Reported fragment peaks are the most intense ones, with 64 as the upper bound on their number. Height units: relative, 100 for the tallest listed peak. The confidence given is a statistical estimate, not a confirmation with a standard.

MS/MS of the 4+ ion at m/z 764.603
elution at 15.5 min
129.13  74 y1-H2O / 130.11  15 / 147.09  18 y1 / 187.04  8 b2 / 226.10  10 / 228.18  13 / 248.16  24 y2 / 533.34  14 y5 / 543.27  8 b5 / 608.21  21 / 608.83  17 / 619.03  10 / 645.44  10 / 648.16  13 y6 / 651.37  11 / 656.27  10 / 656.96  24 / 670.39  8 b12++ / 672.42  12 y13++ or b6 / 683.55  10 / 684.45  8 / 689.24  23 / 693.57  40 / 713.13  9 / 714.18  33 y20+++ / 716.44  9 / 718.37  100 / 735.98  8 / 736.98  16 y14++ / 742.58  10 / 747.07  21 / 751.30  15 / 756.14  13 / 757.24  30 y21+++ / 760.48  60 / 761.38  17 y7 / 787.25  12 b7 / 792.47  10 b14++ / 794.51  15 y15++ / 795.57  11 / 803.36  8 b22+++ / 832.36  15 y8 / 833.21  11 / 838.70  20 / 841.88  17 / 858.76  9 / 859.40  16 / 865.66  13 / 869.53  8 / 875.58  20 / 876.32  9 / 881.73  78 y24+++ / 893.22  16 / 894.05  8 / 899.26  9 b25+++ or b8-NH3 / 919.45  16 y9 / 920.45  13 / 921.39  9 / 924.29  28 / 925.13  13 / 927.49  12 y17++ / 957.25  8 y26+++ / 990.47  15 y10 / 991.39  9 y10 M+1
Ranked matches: {"ADVKEEDEGDNHEDEKPQASALDATLTK": 0.99}
Formula: C125H199N35O54
Monoisotopic mass: 3054.3902 Da
Bond coverage: 17 of 27
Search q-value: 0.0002
Neutral mass: 3054.383 Da

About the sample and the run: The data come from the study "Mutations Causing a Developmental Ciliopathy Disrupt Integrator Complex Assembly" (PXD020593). Species in the dataset: Drosophila melanogaster and Homo sapiens. Experimental condition: strain: S2. The protein sample was treated with trypsin for digestion. The mass spectrometer was Orbitrap Fusion. Fragments were measured at unit resolution, so match them within 0.5 m/z.